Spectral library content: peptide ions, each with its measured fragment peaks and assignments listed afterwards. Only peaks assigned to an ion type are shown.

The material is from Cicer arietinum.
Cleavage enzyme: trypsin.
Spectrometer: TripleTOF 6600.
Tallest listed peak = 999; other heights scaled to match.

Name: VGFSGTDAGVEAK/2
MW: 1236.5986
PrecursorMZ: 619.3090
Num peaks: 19
120.081 999 F immonium
129.100 437 a2
157.099 95 b2
218.149 95 y2
292.128 119 internal-GFS
304.166 144 b3
329.183 132 y3-H2O
347.195 109 y3
446.262 119 y4
503.282 123 y5
574.317 257 y6
610.299 95 parent-H2O++
689.346 190 y7
790.397 143 y8
847.411 597 y9
916.432 143 y10-H2O
934.445 691 y10
1081.513 190 y11
1138.534 240 y12
Reliability: firm

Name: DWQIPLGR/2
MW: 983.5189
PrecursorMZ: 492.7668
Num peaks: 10
101.072 411 Q immonium
171.113 59 internal-LG
232.139 176 y2
274.122 353 a2
302.115 470 b2
430.181 366 b3
442.275 999 y4
555.364 529 y5
666.397 235 y6-NH3
683.417 705 y6
Reliability: firm

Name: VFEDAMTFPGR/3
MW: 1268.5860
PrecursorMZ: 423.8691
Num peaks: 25
104.054 54 M immonium
120.081 657 F immonium
165.099 54 y3++
175.121 91 y1
219.148 163 a2
232.140 272 y2
247.146 127 b2
277.118 73 internal-FE
312.161 73 y3-NH3
316.115 73 internal-EDA
329.194 999 y3
392.147 109 internal-FED
417.862 127 parent-H2O+++
476.263 308 y4
534.253 73 a5
562.248 146 b5
576.762 109 y10-H2O++
577.311 470 y5
675.268 36 b6-H2O
693.291 91 b6
708.348 54 y6
761.378 36 y7-H2O
776.321 109 b7-H2O
876.407 91 y8-H2O
894.409 54 y8
Reliability: firm

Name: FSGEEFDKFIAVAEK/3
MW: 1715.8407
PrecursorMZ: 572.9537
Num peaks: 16
120.081 999 F immonium
129.102 730 y1-H2O
147.114 131 y1
207.114 225 a2
235.108 206 b2
347.199 150 y3
517.300 150 y5
630.377 131 y6
639.834 56 y11-H2O++
741.875 319 y13++
777.450 169 y7
905.537 94 y8
940.402 95 b8
1020.581 75 y9
1167.633 75 y10
1569.770 356 y14
Reliability: firm

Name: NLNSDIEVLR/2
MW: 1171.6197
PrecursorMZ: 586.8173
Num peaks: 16
158.092 51 y1-NH3
175.118 76 y1
200.140 499 a2
228.137 118 b2
315.203 25 y5++
342.171 25 b3
387.269 204 y3
516.310 76 y4
544.231 76 b5
629.393 204 y5
657.314 51 b6
744.433 178 y6
831.461 386 y7
927.484 102 y8-H2O
928.478 231 y8-NH3
945.501 999 y8
Reliability: firm

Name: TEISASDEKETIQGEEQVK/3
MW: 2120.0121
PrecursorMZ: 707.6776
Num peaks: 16
129.102 248 y1-H2O
147.115 248 y1
203.104 999 a2
246.179 248 y2
503.289 248 y4
672.325 124 y6-NH3
689.345 737 y6
810.379 248 y14++
817.395 372 y7
937.470 248 y17-NH3++
1031.544 372 y9
1160.562 334 y10
1417.709 103 y12
1690.831 148 y15
1777.858 992 y16
1890.931 248 y17
Reliability: firm